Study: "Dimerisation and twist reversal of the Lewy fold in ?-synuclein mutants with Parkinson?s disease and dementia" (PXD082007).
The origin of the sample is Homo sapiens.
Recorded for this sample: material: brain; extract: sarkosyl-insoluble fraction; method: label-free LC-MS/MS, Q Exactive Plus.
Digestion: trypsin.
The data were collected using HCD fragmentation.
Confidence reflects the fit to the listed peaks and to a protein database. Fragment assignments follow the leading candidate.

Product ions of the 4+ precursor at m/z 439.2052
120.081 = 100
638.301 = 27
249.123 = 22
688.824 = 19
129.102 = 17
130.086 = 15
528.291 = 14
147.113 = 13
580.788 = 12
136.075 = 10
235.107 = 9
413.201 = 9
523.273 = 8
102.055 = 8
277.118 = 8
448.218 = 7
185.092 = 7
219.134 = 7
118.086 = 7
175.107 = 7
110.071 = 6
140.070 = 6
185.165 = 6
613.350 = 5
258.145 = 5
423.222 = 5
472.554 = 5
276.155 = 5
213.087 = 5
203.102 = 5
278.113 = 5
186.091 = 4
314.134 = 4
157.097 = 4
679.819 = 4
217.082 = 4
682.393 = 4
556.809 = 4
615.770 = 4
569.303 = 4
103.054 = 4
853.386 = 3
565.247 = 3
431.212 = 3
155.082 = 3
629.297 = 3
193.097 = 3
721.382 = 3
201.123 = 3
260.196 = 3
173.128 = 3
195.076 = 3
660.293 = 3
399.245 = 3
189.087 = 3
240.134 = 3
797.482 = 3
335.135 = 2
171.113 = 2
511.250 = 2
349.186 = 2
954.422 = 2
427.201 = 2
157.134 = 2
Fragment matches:
102.055 → imm E
110.071 → imm H
120.081 → imm F
129.102 → y1-H2O
130.086 → y1-NH3
147.113 → y1
173.128 → int(SL-CO)
175.107 → int(TT-CO)
185.092 → int(TT-H2O)
189.087 → int(TD-CO)
201.123 → int(SL)
203.102 → int(TT)
217.082 → int(TD)
249.123 → a2
258.145 → y2-H2O
276.155 → y2
277.118 → b2
349.186 → y8+++
423.222 → y3
523.273 → y8++
580.788 → y9++
629.297 → y10-H2O++
638.301 → y10++
679.819 → y11-H2O++
688.824 → y11++
Ranking:
1. FETTDDSLREHFEK (prob. 0.99)
Modified residues: none
Chemical formula: C76H112N20O28
Explained intensity: 64%
Bonds covered: 8 of 13
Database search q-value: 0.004
Source protein: Heterogeneous nuclear ribonucleoprotein A3 (HNRNPA3, P51991)
Position in protein: 44-57
Measured neutral mass: 1752.792 Da
Residues the ladder does not order: F1-E2, S7-H11